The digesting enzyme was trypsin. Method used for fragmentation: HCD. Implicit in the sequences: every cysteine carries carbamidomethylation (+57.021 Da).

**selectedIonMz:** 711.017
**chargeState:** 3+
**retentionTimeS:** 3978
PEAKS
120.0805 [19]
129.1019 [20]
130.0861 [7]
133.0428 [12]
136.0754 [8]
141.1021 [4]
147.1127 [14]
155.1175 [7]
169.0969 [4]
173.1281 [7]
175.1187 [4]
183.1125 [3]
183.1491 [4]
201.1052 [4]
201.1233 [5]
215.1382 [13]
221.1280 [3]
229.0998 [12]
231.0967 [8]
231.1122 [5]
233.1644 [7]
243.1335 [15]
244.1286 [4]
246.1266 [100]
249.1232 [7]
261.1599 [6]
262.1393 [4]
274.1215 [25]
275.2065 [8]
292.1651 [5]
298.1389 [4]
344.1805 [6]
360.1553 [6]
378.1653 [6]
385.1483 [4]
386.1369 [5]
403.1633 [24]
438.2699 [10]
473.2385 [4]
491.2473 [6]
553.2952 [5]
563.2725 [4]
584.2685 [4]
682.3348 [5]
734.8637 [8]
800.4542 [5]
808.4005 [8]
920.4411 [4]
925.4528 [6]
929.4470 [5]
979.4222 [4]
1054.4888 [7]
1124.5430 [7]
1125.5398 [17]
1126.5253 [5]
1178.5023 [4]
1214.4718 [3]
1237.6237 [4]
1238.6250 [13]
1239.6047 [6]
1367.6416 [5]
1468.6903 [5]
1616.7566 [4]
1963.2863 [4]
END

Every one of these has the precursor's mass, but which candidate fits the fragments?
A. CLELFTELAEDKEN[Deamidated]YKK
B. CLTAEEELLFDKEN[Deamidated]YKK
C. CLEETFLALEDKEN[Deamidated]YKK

Best fit: A

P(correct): 99%
Matched peaks:
147.1127	y1
275.2065	y2
438.2699	y3
553.2952	y4
682.3348	y5
925.4528	y7
1054.4888	y8
1125.5398	y9
563.2725	y9++
1238.6250	y10
1367.6416	y11
1468.6903	y12
734.8637	y12++
808.4005	y13++
929.4470	y15++
274.1215	b2
403.1633	b3
129.1019	y1-H2O
130.0861	y1-NH3
920.4411	y15-H2O++
385.1483	b3-H2O
133.0428	a1
246.1266	a2
215.1382	int(LE-CO)
221.1280	int(FT-CO)
231.0967	int(TE)
231.1122	int(FT-H2O)
233.1644	int(LF-CO)
243.1335	int(LE)
244.1286	int(DK)
249.1232	int(FT)
261.1599	int(LF)
292.1651	int(YK)
344.1805	int(TEL)
360.1553	int(FTE-H2O)
378.1653	int(FTE)
491.2473	int(ELFT)
120.0805	F immonium
136.0754	Y immonium